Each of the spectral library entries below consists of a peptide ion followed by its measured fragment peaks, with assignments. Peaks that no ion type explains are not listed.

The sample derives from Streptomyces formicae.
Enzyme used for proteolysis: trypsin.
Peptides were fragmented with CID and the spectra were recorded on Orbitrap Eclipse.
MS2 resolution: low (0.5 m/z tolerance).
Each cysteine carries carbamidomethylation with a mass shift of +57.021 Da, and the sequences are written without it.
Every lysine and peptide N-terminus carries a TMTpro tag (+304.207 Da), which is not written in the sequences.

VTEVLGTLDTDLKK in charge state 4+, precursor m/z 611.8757
442.29	48 = y2++
451.32	100 = y1
452.27	25 = y1 13C
502.75	26 = b7++
550.29	71 = b8-H2O++
559.37	27 = b8++
664.36	79 = y6++
667.33	15 = b10++
733.43	26 = b4
781.39	18 = b12++
800.05	17 = y9++
846.56	15 = b5
Assignment confidence: firm, 99%

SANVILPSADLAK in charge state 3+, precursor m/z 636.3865
395.20	14 = b5++
451.46	100 = y1
452.34	16 = y1 13C
494.27	8 = y7-H2O++
503.29	38 = y7++
522.35	63 = y2
559.75	13 = y8++
570.33	23 = b9-H2O++
693.41	56 = b11++
728.91	68 = b12++
750.46	11 = y4
789.47	17 = b5
902.59	60 = b6
903.53	20 = b6 13C
1005.56	14 = y7
Assignment confidence: firm, 99%